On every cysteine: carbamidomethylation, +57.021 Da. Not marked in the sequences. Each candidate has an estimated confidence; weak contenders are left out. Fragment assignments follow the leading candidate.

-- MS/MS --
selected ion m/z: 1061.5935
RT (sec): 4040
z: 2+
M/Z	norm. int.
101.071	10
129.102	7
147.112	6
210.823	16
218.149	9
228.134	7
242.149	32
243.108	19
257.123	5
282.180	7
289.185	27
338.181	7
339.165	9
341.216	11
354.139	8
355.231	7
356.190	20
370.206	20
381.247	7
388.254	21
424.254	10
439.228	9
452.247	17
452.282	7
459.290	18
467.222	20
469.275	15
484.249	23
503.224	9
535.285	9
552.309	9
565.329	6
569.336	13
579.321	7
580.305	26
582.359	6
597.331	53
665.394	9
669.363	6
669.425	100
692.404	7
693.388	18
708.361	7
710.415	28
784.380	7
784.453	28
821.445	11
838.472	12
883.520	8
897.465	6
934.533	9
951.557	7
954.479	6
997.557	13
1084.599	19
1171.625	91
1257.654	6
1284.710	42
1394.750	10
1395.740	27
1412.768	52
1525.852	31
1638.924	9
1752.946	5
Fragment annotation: 147.112 [y1 +K], 218.149 [y2 +A], 289.185 [y3 +A], 388.254 [y4 +V], 459.290 [y5 +A], 669.425 [y7 +PL], 784.453 [y8 +D], 883.520 [y9 +V], 997.557 [y10 +N], 1084.599 [y11 +S], 1171.625 [y12 +S], 1284.710 [y13 +I], 1412.768 [y14 +Q], 1525.852 [y15 +I], 1638.924 [y16 +L], 242.149 [b2 +LQ], 370.206 [b3 +Q], 484.249 [b4 +N], 597.331 [b5 +L], 710.415 [b6 +I], 838.472 [b7 +Q], 951.557 [b8 +I], 129.102 [y1-H2O], 1394.750 [y14-H2O], 1395.740 [y14-NH3], 467.222 [b4-NH3], 579.321 [b5-H2O], 580.305 [b5-NH3], 692.404 [b6-H2O], 693.388 [b6-NH3], 821.445 [b7-NH3], 934.533 [b8-NH3], 569.336 [a5], 228.134 [internal NL], 243.108 [internal QN], 257.123 [internal QQ], 282.180 [internal PLA], 341.216 [internal NLI], 355.231 [internal LIQ], 356.190 [internal QNL], 381.247 [internal PLAV], 452.282 [internal PLAVA], 469.275 [internal QNLI], 101.071 [imm. Q]
Suggested sequence: LQQNLIQISSNVDPLAVAAK
Est. probability: 0.99
PTMs: none | Chemical formula: C93H160N26O30 | Calculated mass: 2121.1794 Da | Intensity explained: 85% | Backbone bonds with an ion: 17 of 19 | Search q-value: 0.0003 | Protein: Talin-2-like (LOC116304195, A0A6P8IU60) | Measured neutral mass: 2121.172 Da | Residues whose order the peaks leave open: L1-Q2, P14-L15

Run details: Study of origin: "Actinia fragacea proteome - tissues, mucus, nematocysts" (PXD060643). The material is from Actinia fragacea. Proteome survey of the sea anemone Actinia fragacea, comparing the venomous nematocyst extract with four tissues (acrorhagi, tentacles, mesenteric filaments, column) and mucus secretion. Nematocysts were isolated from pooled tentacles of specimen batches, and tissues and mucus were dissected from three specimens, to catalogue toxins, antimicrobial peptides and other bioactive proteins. Experimental condition: extract: SDT buffer protein extract, trypsin digest. enzyme=trypsin. Run on Q Exactive HF.